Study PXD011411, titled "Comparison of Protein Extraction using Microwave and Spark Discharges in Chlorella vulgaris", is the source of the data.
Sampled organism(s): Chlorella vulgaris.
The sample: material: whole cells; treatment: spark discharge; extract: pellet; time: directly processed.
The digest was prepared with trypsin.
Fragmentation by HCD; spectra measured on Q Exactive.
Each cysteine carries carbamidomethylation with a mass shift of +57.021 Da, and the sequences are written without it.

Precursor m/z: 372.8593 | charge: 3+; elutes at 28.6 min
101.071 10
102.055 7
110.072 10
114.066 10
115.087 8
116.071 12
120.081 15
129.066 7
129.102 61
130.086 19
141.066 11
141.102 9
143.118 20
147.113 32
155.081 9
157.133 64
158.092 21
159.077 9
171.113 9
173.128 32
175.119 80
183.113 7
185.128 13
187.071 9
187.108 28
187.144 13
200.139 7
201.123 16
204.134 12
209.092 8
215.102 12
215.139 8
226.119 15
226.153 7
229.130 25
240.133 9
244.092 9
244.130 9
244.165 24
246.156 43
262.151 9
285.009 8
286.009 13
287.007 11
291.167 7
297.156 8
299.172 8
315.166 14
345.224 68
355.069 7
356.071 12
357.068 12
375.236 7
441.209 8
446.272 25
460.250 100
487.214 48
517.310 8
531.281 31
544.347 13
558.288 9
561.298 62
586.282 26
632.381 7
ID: DKAGDVADVAR 0.99
Calculated monoisotopic mass: 1115.5571 Da
Error: -0.9 ppm
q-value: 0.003
Order not fixed by the main ion series: D1-K2, G4-D5
Matched peaks: [(158.092, "y1-NH3"), (175.119, "y1"), (226.119, "b2-H2O"), (229.130, "y2-NH3"), (244.092, "internal AGD"), (244.130, "b2"), (246.156, "y2"), (297.156, "b3-H2O"), (315.166, "b3"), (345.224, "y3"), (460.250, "y4"), (487.214, "b5"), (558.288, "a6"), (586.282, "b6")]